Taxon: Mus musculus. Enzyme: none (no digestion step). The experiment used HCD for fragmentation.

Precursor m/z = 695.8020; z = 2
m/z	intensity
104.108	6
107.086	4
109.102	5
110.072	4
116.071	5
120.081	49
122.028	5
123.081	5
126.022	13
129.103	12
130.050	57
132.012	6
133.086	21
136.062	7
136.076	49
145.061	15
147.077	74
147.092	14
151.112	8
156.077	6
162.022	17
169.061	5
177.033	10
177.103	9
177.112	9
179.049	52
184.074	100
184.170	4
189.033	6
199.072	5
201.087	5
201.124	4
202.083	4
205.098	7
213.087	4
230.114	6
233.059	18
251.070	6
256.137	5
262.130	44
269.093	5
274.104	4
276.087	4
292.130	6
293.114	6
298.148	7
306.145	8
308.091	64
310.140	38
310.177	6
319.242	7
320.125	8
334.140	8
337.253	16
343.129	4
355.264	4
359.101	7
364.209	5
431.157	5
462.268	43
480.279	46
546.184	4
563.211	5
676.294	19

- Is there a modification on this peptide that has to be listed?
  Yes, the peptide bears acetylation on the N-terminus.

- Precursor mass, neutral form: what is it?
  Multiplying (m/z − 1.00728) by 2 gives a neutral mass of 1389.589 Da.

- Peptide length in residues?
  It contains 12 residues.

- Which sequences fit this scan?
  (+42.01)-SGFDNLNSGFYQ (0.99)

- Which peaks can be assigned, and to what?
  y1 = 147.077; y2 = 310.140; b1 = 130.050; b3 = 334.140; b5 = 563.211; b6 = 676.294; y2-H2O = 292.130; y2-NH3 = 293.114; b2-H2O = 169.061; b4-H2O = 431.157; b5-NH3 = 546.184; a3 = 306.145; GFD internal = 320.125; imm F = 120.081; imm Y = 136.076